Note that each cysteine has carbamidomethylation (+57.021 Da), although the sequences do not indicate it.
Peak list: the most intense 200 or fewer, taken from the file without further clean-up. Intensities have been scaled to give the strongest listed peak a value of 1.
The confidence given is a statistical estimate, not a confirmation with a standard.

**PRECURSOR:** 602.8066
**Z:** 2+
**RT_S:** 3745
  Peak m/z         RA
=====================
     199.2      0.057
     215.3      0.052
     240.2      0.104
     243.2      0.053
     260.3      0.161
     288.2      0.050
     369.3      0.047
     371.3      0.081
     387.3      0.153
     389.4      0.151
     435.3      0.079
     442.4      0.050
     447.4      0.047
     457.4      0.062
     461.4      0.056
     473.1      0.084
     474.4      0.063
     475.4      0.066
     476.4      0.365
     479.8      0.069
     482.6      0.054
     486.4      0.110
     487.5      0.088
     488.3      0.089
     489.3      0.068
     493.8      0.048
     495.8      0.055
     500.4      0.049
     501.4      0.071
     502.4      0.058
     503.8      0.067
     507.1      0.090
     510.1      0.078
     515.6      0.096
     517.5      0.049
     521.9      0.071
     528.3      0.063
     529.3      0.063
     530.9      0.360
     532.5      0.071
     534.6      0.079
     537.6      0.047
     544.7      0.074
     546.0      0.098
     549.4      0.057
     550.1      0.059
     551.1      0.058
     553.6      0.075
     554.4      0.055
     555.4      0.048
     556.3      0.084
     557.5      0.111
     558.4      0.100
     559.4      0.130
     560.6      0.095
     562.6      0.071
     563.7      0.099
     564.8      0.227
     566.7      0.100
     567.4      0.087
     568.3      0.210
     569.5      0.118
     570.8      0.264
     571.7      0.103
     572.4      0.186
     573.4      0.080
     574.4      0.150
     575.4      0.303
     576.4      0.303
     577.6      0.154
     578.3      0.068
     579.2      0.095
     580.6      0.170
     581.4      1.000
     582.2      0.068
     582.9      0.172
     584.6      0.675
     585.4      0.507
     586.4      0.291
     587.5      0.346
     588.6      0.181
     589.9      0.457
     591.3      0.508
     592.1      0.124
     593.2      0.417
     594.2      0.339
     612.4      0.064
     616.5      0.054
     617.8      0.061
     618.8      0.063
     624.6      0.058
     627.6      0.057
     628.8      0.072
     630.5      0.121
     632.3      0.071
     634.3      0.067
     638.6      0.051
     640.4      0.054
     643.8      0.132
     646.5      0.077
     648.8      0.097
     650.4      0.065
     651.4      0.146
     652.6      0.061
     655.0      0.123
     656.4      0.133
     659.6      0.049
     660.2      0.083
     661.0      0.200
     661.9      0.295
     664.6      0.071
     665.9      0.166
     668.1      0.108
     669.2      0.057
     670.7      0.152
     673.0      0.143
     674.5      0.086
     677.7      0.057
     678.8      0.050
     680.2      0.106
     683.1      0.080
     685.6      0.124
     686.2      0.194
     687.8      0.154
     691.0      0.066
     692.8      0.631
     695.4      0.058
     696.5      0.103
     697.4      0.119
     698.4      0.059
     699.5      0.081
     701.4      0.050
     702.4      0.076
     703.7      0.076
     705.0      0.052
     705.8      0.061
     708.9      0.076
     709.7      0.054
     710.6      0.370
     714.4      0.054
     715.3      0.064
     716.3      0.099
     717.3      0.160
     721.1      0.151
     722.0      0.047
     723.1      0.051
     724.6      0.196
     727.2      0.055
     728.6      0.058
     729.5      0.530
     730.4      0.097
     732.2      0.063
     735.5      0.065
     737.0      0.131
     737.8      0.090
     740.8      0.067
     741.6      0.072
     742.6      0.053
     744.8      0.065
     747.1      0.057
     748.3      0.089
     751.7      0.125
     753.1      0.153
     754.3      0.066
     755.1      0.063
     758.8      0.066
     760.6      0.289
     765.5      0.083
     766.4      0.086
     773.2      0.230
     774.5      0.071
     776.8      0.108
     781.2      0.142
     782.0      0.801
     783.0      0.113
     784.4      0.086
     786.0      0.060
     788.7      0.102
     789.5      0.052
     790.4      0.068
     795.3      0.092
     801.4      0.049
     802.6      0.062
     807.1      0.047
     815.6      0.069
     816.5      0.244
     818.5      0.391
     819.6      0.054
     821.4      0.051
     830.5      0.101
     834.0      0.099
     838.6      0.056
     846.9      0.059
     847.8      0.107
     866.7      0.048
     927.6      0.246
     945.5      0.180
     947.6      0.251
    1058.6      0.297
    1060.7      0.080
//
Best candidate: (carb)-TLEDQVSELK (0.90)
PTMs: carbamylation on the N-terminus
Calculated mass: 1203.5983 Da
Precursor error: +0.3 ppm
Matched intensity: 15%
Backbone bonds with an ion: 8 of 9
Precursor neutral mass: 1203.599 Da
Residues whose order the peaks leave open: D4-Q5
Peaks accounted for:
m/z 240.2: b_2-H2O
m/z 260.3: y_2
m/z 369.3: b_3-H2O
m/z 387.3: b_3
m/z 389.4: y_3
m/z 476.4: y_4
m/z 530.9: y_9^2+
m/z 575.4: y_5
m/z 630.5: b_5
m/z 729.5: b_6
m/z 730.4: b_6 isotope
m/z 816.5: b_7
m/z 818.5: y_7
m/z 819.6: y_7 isotope
m/z 945.5: b_8
m/z 947.6: y_8
m/z 1058.6: b_9
m/z 1060.7: y_9

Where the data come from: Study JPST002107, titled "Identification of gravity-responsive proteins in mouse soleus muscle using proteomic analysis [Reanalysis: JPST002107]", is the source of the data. Species sampled: Mus musculus. Peptides were produced with trypsin as the protease. Instrument used: LTQ Orbitrap Elite. Fragmentation used: CID. Fragment m/z values are accurate only to about 0.5.